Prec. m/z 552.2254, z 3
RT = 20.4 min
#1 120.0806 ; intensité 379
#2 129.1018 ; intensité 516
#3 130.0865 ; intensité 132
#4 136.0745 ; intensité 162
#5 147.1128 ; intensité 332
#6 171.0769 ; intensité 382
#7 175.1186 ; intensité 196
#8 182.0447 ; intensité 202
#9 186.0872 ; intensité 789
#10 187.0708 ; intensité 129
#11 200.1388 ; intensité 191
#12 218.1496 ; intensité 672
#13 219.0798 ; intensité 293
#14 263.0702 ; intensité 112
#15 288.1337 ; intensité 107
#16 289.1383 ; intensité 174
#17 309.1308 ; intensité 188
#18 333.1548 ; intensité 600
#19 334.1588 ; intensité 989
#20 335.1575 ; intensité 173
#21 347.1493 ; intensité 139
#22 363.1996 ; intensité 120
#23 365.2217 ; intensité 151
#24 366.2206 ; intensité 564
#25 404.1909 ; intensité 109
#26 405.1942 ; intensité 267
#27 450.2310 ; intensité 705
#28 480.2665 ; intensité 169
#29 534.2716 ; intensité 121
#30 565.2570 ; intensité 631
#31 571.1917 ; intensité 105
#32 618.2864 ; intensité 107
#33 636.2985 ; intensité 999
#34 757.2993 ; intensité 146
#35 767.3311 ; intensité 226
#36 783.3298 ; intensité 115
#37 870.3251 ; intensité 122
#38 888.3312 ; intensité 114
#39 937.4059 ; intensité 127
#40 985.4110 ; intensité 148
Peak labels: 175.12 is y1 | 363.20 is y3 | 450.23 is y4 | 565.26 is y5 | 636.30 is y6 | 767.33 is y7 | 985.41 is y9 | 263.07 is b2 | 571.19 is b5 | 757.30 is b7 | 888.33 is b8 | 618.29 is y6-H2O | 870.33 is b8-H2O | 309.13 is internal-GNH
Assignment: DM[+15.9949]GNHVSMMADSTSR, probability 0.99
Modified residues: oxidation on M2; Formula: C62H103N21O26S3; Monoisotopic mass: 1653.6545 Da; Share of listed intensity explained: 33%; Bonds covered: 10 of 14; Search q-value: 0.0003

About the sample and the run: Enzymatic digestion was performed using trypsin. Note that the instrument was Q Exactive HF.